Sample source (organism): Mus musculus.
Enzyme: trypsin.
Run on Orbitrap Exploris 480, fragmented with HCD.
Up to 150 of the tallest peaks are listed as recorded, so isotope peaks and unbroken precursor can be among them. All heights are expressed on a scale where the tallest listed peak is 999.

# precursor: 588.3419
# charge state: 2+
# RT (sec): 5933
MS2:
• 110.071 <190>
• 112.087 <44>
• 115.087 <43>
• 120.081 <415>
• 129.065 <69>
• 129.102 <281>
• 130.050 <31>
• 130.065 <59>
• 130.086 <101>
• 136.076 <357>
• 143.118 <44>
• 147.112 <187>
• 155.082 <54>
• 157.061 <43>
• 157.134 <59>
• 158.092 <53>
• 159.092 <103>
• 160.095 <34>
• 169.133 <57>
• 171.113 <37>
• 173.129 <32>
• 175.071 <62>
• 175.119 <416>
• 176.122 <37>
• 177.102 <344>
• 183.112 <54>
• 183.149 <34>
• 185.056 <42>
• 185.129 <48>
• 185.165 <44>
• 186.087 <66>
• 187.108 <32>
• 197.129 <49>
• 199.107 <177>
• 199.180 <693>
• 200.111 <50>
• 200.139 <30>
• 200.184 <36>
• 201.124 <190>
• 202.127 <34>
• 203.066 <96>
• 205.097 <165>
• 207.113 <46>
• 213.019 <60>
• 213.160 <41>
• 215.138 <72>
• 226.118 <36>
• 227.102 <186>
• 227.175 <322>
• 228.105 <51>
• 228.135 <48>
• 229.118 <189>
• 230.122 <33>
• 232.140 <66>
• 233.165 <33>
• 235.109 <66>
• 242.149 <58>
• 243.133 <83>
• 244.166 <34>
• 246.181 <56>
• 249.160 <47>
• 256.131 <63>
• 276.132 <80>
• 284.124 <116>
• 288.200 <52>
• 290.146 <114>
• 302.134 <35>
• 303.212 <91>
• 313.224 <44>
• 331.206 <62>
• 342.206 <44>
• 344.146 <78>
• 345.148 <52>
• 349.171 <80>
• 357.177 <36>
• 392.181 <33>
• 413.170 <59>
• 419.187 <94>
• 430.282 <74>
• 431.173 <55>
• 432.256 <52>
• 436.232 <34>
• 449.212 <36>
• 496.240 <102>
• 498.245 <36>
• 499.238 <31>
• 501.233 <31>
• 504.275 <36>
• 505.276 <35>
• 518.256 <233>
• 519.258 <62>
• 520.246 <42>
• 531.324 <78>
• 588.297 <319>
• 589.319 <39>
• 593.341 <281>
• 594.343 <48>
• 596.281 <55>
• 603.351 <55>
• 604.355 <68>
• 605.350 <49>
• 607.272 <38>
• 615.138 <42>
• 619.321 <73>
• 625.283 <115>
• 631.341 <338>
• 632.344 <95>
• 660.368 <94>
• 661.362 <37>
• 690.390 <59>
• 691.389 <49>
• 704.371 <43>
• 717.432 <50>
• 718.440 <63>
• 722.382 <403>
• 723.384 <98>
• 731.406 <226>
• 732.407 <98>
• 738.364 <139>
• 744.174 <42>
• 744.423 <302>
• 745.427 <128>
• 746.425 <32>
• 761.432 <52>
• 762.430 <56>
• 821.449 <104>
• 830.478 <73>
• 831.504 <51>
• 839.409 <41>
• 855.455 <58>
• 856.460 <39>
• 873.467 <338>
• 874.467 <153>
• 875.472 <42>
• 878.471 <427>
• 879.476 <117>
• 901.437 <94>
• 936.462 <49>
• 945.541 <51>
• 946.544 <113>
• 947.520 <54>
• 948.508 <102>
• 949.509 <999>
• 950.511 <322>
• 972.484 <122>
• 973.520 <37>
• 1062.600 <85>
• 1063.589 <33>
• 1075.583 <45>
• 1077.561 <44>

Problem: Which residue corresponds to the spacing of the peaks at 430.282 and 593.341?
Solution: Delta = 163.059; match: tyrosine (Y) (residue mass 163.063).

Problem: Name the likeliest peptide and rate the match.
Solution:
1. LLAGVEYVVGR	firm

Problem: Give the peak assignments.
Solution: R-NH3 immonium 112.087, Y immonium 136.076, y1-NH3 158.092, y1 175.119, y1 isotope 176.122, a2 199.180, a2 isotope 200.184, b2 227.175, internal AGV 228.135, y2 232.140, internal LAG 242.149, y3 331.206, internal AGVE 357.177, internal VEY 392.181, y4 430.282, y5 593.341, y5 isotope 594.343, y6-H2O 704.371, y6 722.382, y6 isotope 723.384, y7 821.449, y8 878.471, y8 isotope 879.476, y9 949.509, y9 isotope 950.511, y10 1062.600
Likely also present: GFAYIEFSDK (2+), giving y1 147.112, b2 205.097, b3 276.132, y3 349.171, y4 496.240, y5 625.283, y6 738.364